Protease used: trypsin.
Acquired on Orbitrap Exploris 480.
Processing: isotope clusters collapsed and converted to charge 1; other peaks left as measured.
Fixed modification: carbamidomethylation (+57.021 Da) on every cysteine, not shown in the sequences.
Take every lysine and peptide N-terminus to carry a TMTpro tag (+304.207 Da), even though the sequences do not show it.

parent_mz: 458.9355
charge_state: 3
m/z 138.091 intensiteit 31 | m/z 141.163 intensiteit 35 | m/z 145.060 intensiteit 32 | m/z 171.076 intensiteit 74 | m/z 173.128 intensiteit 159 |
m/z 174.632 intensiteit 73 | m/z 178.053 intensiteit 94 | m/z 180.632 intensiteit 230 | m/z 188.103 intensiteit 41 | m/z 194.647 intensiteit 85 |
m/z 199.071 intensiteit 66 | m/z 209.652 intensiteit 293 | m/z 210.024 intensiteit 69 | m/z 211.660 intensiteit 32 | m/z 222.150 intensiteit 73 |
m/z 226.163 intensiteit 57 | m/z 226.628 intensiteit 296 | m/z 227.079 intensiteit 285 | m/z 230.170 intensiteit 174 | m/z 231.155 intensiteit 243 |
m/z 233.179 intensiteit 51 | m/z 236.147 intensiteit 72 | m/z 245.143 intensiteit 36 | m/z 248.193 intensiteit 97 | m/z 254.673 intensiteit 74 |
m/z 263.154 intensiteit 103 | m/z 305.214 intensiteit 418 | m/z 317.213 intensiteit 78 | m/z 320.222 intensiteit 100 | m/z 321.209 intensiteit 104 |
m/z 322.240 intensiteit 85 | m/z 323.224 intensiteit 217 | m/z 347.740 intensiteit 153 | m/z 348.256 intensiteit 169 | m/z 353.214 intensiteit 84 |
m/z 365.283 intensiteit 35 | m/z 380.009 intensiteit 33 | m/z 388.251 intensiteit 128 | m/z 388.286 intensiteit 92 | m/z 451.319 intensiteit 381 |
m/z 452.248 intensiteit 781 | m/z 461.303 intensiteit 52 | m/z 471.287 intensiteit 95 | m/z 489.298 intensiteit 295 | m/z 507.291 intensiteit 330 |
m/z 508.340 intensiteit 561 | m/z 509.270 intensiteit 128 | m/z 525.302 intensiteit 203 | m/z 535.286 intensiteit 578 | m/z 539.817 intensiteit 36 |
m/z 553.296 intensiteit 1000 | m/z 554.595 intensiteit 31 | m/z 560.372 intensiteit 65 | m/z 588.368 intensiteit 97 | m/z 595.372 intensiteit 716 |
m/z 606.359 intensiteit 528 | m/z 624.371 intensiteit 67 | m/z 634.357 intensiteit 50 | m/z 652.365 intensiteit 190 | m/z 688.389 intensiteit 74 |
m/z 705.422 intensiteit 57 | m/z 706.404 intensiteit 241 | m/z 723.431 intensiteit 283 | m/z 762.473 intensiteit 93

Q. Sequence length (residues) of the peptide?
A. 7 residues.

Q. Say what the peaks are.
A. 451.319 y1 +K, 226.163 y1 2+, 508.340 y2 +G, 254.673 y2 2+, 595.372 y3 +S, 723.431 y4 +Q, 452.248 b1 +M[+15.9949], 553.296 b2 +T, 652.365 b3 +V, 705.422 y4-H2O, 706.404 y4-NH3, 353.214 y4-H2O 2+, 489.298 b2-CH4SO, 535.286 b2-H2O, 588.368 b3-CH4SO, 634.357 b3-H2O, 525.302 a2, 624.371 a3, 145.060 internal-SG, 305.214 whole tag

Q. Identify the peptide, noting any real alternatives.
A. M[+15.9949]TVQSGK
ID confidence: near certain, 99%